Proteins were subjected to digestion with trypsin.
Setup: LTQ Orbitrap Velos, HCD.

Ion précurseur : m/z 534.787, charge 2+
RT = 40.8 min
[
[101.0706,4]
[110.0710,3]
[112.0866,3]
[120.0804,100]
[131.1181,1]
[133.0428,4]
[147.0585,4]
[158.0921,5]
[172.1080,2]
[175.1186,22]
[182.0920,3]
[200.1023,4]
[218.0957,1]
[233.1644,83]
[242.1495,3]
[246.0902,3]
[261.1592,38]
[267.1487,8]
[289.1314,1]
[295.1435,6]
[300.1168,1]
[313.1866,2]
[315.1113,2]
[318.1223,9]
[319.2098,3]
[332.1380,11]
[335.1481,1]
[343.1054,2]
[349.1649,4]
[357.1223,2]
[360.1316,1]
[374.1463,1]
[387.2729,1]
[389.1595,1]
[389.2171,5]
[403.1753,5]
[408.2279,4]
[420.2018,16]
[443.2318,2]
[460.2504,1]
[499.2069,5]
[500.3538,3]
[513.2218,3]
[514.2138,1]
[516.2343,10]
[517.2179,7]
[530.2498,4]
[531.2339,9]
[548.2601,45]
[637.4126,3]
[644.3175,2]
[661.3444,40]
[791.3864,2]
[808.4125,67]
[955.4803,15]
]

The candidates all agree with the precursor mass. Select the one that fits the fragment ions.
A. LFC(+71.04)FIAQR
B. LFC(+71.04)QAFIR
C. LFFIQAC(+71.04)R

Option C.

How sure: 0.90
Peak labels:
m/z 101.0706: imm(Q)
m/z 112.0866: imm(R-NH3)
m/z 120.0804: imm(F)
m/z 158.0921: y(1)-NH3
m/z 172.1080: internal QA-CO
m/z 175.1186: y(1)
m/z 200.1023: internal QA
m/z 218.0957: internal AC(+71.04)-CO
m/z 233.1644: a(2)
m/z 242.1495: internal IQ
m/z 246.0902: internal AC(+71.04)
m/z 261.1592: b(2)
m/z 267.1487: internal FF-CO
m/z 295.1435: internal FF
m/z 313.1866: internal IQA
m/z 332.1380: y(2)-NH3
m/z 349.1649: y(2)
m/z 374.1463: internal QAC(+71.04)
m/z 389.2171: internal FIQ
m/z 403.1753: y(3)-NH3
m/z 408.2279: b(3)
m/z 420.2018: y(3)
m/z 530.2498: y(4)-H2O
m/z 531.2339: y(4)-NH3
m/z 548.2601: y(4)
m/z 644.3175: y(5)-NH3
m/z 661.3444: y(5)
m/z 791.3864: y(6)-NH3
m/z 808.4125: y(6)
m/z 955.4803: y(7)